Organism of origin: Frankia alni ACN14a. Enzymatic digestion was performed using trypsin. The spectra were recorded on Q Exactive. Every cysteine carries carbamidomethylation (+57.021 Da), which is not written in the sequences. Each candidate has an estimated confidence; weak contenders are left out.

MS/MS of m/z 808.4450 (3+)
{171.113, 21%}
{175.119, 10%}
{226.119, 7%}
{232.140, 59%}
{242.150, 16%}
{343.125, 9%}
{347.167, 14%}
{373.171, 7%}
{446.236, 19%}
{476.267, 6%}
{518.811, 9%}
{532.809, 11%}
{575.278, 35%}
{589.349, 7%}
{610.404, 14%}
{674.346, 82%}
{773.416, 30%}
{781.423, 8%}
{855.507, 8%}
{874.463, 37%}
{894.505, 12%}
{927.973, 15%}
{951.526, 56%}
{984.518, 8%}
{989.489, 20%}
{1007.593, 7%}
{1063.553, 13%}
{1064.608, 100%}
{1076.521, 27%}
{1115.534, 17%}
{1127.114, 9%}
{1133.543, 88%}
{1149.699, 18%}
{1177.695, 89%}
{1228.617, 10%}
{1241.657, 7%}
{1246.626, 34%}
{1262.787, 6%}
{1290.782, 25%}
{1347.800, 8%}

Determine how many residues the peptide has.
The peptide has 23 residues.

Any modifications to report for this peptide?
The answer is no.

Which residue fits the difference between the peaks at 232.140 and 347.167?
Delta = 115.027; match: aspartate (D) (residue mass 115.027).

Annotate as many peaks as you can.
175.119 y(1) +R; 232.140 y(2) +G; 347.167 y(3) +D; 446.236 y(4) +V; 575.278 y(5) +E; 674.346 y(6) +V; 773.416 y(7) +V; 874.463 y(8) +T; 989.489 y(9) +D; 1076.521 y(10) +S; 1133.543 y(11) +G; 1246.626 y(12) +L; 1127.114 y(21)²⁺; 171.113 b(2) +AV; 242.150 b(3) +A; 610.404 b(6) +VLR; 951.526 b(9) +PED; 476.267 b(9)²⁺; 1064.608 b(10) +L; 532.809 b(10)²⁺; 1177.695 b(11) +I; 589.349 b(11)²⁺; 1290.782 b(12) +L; 1347.800 b(13) +G; 1115.534 y(11)-H2O; 1228.617 y(12)-H2O; 1149.699 a(11); 1262.787 a(12); 373.171 internal LGSD

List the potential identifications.
AVAVLRPEDLILGSDTVVEVDGR - 99%

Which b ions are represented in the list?
b2, b3, b6, b9, b10, b11, b12 and b13.